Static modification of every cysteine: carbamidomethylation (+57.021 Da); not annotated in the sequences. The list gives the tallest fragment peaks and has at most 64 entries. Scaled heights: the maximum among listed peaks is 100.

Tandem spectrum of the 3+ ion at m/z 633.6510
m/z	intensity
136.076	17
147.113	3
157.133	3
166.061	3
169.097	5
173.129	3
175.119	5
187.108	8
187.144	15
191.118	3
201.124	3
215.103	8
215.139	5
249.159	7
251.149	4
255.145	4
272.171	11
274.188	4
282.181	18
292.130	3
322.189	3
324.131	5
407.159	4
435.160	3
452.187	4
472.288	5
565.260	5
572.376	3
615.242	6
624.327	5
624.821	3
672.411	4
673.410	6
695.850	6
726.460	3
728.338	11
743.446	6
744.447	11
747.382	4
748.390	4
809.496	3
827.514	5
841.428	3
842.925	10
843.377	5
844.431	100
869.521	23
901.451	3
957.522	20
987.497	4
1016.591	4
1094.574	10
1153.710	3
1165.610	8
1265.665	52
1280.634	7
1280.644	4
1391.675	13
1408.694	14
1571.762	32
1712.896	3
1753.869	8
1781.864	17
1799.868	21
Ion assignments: [(175.119, "y1 +R"), (272.171, "y2 +P"), (747.382, "y6"), (844.431, "y7 +P"), (957.522, "y8 +I"), (1094.574, "y9 +H"), (1165.610, "y10 +A"), (1280.634, "y11 +D"), (1408.694, "y12 +Q"), (1571.762, "y13 +Y"), (842.925, "y14^2 +L"), (1799.868, "y15 +S[Formyl]"), (215.103, "b2 +VS[Formyl]"), (255.145, "y2-NH3"), (1391.675, "y12-NH3"), (695.850, "y12-H2O^2"), (1781.864, "y15-H2O"), (187.108, "a2"), (251.149, "internal-HI"), (292.130, "internal-YQ"), (322.189, "internal-AHI"), (324.131, "internal-DAH"), (407.159, "internal-YQD"), (452.187, "internal-QDAH"), (136.076, "imm(Y)")]
Peptide call: VS[Formyl]LYQDAHIPDNFVPR - 0.50; [Formyl]-VSLYQDAHIPDNFVPR - 0.35
Positional isomers that this scan does not fully resolve.

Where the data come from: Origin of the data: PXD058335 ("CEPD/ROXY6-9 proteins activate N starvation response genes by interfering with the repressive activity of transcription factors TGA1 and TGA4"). The sample was taken from Arabidopsis thaliana. The proteins underwent trypsin digestion. Measurements were performed with Q Exactive HF as the instrument. Fragment m/z values are singly charged equivalents where a charge could be assigned, and as recorded otherwise.